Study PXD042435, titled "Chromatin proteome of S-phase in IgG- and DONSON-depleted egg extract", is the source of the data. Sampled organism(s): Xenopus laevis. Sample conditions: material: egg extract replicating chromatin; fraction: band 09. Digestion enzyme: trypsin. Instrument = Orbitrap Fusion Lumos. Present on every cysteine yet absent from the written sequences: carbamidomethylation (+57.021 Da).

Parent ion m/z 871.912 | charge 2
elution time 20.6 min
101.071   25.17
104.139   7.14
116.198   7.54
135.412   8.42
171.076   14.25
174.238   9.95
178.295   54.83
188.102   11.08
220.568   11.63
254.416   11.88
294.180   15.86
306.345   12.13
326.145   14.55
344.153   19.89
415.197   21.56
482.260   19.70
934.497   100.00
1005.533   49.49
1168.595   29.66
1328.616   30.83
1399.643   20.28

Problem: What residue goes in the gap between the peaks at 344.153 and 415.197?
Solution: The distance between the peaks is 71.044, which fits the residue mass of alanine (A), 71.037.

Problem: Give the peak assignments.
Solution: 294.180 is y2, 482.260 is y4, 934.497 is y8, 1005.533 is y9, 1168.595 is y10, 1328.616 is y11, 1399.643 is y12, 344.153 is b3, 415.197 is b4, 326.145 is b3-H2O, 188.102 is a2, 101.071 is imm(Q)

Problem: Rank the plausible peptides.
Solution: NTQACYAPQNLTSFK [99%]

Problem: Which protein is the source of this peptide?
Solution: Regulator of chromosome condensation (rcc1, P25183), residues 281 to 295; number of other genes with the same peptide: 2.

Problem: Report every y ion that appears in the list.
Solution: y2, y4, y8, y9, y10, y11 and y12.

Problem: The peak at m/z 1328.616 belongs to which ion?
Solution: m/z: 1328.616 | Ion: y11 | Description: the last 11 residues (CYAPQNLTSFK), charge 1+